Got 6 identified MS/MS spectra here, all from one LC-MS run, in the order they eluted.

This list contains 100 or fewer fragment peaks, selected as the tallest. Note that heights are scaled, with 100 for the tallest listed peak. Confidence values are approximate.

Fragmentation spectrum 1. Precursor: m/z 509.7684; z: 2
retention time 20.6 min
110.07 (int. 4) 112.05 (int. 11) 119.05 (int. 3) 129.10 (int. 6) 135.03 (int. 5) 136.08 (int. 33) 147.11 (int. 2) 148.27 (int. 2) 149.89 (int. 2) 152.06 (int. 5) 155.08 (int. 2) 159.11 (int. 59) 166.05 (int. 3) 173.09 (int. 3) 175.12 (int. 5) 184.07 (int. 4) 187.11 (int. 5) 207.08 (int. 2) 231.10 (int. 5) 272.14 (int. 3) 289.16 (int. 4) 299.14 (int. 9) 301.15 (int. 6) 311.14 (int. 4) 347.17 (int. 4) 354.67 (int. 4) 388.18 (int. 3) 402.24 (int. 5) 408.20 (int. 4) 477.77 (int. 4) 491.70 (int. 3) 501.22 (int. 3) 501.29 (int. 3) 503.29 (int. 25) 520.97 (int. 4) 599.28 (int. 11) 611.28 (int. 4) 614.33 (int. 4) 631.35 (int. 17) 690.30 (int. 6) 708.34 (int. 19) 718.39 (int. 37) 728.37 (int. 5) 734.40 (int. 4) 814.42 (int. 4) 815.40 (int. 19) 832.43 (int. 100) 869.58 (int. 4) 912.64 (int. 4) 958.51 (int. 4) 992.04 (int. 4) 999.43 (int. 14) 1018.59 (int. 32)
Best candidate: SVNSQTLNR (prob. 0.99)
PTMs: none
Theoretical neutral mass: 1017.5203 Da
Intensity explained: 58%
Backbone bonds with an ion: 7 of 8
Taxon: Homo sapiens
Order not shown by the fragments: S1-V2
What each peak is:
159.11: a2
175.12: y1
187.11: b2
272.14: y2-NH3
289.16: y2
301.15: b3
388.18: b4
402.24: y3
408.20: y7-NH3++
503.29: y4
599.28: b6-H2O
614.33: y5-NH3
631.35: y5
718.39: y6
814.42: y7-H2O
815.40: y7-NH3
832.43: y7

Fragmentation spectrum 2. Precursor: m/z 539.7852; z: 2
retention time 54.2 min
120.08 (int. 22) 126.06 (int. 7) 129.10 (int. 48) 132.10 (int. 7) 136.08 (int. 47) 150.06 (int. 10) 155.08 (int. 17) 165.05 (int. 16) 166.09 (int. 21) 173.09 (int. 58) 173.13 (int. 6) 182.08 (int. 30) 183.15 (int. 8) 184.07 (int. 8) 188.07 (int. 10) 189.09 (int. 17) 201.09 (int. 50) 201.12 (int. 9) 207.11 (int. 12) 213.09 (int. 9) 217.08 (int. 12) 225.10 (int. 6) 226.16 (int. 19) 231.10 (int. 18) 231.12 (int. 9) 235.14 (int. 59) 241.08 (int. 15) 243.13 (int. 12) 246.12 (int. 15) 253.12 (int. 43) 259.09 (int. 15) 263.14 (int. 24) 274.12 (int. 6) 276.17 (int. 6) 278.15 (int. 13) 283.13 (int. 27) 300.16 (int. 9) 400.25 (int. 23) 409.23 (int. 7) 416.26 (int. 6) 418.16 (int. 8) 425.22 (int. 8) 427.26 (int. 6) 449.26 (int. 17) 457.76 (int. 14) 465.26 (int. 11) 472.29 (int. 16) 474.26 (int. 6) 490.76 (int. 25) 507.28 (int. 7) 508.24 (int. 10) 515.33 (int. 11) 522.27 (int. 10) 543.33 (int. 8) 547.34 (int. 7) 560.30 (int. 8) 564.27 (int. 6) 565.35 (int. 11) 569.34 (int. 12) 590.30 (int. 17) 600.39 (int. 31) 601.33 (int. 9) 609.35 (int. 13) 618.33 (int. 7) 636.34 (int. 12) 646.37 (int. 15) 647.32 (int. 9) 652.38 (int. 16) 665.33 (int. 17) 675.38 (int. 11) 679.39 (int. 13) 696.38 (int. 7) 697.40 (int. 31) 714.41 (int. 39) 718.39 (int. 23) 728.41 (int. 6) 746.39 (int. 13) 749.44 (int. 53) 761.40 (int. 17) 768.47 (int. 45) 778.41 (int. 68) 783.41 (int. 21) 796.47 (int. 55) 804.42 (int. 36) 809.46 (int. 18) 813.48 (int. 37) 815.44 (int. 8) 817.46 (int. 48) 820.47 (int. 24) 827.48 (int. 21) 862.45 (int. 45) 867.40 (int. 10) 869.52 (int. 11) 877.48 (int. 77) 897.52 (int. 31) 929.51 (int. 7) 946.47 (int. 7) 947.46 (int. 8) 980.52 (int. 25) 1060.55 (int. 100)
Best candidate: EEAPKVFKM (prob. 0.90)
PTMs: none
Theoretical neutral mass: 1077.5529 Da
Intensity explained: 12%
Backbone bonds with an ion: 6 of 8
Taxon: Homo sapiens
Order not shown by the fragments: K5-V6
What each peak is:
120.08: Imm-F
150.06: y1
231.10: a2
241.08: b2-H2O
259.09: b2
278.15: y2
425.22: y3
465.26: b8++
636.34: b6-H2O
652.38: y5
749.44: y6
783.41: b7-H2O
820.47: y7
929.51: b8
Looks chimeric with: VYVKHSISF, charge 2, m/z 540.30; its peaks: y1 166.09, y2 253.12, b2 263.14, y5 590.30, y6 718.39, y7 817.46, b7 827.48, y8 980.52

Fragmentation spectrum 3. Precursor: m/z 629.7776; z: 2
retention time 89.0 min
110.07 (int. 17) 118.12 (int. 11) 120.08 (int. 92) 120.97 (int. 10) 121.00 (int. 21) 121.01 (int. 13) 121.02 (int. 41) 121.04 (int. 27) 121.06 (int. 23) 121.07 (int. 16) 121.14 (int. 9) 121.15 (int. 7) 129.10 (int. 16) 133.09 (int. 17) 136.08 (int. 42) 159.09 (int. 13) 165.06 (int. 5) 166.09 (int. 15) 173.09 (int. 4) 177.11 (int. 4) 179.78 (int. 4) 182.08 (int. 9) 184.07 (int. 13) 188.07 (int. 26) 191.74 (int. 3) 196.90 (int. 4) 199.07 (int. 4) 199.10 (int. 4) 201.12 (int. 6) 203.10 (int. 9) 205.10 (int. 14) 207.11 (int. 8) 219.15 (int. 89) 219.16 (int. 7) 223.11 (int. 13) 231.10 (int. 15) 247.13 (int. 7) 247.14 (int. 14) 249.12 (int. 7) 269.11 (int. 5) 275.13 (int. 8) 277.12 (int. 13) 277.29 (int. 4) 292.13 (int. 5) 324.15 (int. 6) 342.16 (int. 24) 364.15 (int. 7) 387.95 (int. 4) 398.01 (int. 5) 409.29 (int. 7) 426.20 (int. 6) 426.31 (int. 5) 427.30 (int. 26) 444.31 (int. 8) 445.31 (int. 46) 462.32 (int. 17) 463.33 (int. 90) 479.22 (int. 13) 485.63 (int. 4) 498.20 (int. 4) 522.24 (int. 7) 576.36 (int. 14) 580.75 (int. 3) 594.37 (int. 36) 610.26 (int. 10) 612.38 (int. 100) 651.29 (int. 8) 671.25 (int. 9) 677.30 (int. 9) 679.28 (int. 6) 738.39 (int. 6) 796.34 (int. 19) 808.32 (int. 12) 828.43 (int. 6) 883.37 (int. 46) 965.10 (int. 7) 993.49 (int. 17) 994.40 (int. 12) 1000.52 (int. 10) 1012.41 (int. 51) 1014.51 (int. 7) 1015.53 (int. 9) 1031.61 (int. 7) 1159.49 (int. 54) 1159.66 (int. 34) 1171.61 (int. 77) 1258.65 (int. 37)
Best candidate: VFESWMHHW (prob. 0.99)
PTMs: none
Theoretical neutral mass: 1257.5389 Da
Intensity explained: 30%
Backbone bonds with an ion: 8 of 8
Taxon: Homo sapiens
Order not shown by the fragments: none
What each peak is:
110.07: Imm-H
120.08: Imm-F
159.09: Imm-W
205.10: y1
219.15: a2
247.14: b2
324.15: y2-H2O
342.16: y2
364.15: FES internal
479.22: y3
610.26: y4
796.34: y5
883.37: y6
994.40: y7-H2O
1012.41: y7
1159.49: y8

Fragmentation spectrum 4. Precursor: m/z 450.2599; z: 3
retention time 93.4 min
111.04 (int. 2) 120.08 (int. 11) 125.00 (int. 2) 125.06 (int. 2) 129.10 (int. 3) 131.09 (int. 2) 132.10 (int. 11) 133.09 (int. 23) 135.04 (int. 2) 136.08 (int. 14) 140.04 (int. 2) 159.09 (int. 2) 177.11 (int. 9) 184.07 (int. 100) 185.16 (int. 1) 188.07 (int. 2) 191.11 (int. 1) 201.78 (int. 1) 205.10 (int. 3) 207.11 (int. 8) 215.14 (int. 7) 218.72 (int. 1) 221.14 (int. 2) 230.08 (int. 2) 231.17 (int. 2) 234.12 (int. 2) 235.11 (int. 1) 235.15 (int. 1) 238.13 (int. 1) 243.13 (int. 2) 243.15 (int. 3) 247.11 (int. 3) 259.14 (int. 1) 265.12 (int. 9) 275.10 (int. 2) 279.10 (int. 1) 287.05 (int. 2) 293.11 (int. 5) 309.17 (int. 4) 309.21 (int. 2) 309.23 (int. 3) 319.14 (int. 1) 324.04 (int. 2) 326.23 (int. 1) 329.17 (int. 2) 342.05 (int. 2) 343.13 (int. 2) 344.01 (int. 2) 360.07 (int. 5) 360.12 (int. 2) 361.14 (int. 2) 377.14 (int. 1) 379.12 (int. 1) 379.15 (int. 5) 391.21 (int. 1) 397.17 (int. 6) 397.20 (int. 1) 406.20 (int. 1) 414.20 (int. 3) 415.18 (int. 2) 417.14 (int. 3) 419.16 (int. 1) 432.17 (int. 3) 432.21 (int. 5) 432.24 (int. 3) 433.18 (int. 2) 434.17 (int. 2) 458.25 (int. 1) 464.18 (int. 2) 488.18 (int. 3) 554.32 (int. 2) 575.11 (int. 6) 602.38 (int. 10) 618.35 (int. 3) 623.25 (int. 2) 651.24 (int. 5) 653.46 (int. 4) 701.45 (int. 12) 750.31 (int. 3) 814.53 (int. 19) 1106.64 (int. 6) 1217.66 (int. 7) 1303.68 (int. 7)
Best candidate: IEYELVLRKW (prob. 0.99)
PTMs: none
Theoretical neutral mass: 1347.7551 Da
Intensity explained: 21%
Backbone bonds with an ion: 7 of 9
Taxon: Homo sapiens
Order not shown by the fragments: L7-K9
What each peak is:
136.08: Imm-Y
159.09: Imm-W
205.10: y1
215.14: a2
243.13: b2
406.20: b3
602.38: y4
618.35: y9++
701.45: y5
814.53: y6
1106.64: y8
1217.66: y9-H2O

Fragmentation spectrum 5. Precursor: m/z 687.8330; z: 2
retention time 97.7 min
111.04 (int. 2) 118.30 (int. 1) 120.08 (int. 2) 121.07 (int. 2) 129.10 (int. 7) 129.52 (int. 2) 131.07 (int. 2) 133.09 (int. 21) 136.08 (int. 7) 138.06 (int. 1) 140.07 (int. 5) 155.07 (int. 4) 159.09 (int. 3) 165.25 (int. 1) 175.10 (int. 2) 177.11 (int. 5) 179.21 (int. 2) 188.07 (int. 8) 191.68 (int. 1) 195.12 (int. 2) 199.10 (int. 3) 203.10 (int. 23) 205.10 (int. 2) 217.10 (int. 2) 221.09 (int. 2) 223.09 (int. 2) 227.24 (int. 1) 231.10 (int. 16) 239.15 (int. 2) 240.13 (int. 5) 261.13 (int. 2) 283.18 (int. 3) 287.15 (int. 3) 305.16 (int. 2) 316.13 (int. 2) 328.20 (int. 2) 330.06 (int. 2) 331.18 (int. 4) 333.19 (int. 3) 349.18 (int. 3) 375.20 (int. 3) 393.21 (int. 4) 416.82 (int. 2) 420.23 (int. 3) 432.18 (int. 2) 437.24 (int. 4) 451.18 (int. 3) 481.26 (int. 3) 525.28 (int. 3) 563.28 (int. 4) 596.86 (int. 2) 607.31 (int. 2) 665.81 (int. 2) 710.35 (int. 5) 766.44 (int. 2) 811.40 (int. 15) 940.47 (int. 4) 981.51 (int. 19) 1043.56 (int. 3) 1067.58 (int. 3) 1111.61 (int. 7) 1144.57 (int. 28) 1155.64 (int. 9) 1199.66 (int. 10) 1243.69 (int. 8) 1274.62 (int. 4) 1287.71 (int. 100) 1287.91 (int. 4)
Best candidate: TEYGLTFTEKW (prob. 0.99)
PTMs: none
Theoretical neutral mass: 1373.6503 Da
Intensity explained: 31%
Backbone bonds with an ion: 8 of 10
Taxon: Homo sapiens
Order not shown by the fragments: T1-E2, T8-E9
What each peak is:
120.08: Imm-F
136.08: Imm-Y
159.09: Imm-W
203.10: a2
205.10: y1
231.10: b2
333.19: y2
451.18: b4
563.28: y4
710.35: y5
811.40: y6
981.51: y8
1144.57: y9

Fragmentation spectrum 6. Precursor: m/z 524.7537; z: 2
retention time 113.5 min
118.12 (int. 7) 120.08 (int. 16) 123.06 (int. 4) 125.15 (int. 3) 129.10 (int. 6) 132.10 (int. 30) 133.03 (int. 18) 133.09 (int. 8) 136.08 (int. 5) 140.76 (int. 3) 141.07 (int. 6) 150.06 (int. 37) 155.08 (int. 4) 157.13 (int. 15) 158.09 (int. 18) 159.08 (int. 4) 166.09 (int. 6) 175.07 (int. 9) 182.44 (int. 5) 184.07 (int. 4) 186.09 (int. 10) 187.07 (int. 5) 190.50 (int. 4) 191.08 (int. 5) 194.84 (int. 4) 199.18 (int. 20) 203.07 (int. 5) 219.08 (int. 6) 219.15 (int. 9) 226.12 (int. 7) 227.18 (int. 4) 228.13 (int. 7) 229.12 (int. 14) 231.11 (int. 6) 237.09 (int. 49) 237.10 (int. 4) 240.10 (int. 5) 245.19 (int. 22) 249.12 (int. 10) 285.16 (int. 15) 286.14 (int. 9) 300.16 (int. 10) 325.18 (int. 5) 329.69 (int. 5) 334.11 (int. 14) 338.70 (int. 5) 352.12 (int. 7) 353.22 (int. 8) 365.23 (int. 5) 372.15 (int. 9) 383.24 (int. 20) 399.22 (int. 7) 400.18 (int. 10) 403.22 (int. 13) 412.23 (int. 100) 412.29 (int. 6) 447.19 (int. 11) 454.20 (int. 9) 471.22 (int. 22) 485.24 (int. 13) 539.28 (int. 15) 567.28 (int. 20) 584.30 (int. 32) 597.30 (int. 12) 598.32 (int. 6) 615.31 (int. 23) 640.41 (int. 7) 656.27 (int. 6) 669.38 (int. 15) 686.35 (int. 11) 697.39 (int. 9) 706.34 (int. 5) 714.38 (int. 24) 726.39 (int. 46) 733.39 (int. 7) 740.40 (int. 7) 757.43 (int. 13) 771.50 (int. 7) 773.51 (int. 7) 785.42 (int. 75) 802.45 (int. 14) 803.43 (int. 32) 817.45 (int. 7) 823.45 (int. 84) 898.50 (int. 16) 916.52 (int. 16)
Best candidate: NAVDALIDSM (prob. 0.99)
PTMs: none
Theoretical neutral mass: 1047.4907 Da
Intensity explained: 24%
Backbone bonds with an ion: 8 of 9
Taxon: Homo sapiens
Order not shown by the fragments: N1-A2
What each peak is:
150.06: y1
158.09: a2
186.09: b2
219.08: y2-H2O
237.09: y2
285.16: b3
286.14: AVD internal
300.16: DAL internal
334.11: y3-H2O
352.12: y3
399.22: VDAL internal
400.18: b4
447.19: y4-H2O
454.20: b5-NH3
471.22: b5
567.28: b6-NH3
584.30: b6
697.39: b7

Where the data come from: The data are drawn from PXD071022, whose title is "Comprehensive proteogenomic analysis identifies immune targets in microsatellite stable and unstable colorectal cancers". Organism(s): Homo sapiens. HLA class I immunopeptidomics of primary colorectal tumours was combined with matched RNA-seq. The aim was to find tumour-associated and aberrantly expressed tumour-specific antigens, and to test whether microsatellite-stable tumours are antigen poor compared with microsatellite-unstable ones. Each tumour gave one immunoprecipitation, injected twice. Sample conditions: material: primary tumor tissue (sigmoid colon); clinical group: colon adenocarcinoma; extract: HLA class I peptides (W6/32 immunoprecipitation). No protease step here; the peptides were measured undigested. The instrument in this experiment was Orbitrap Ascend.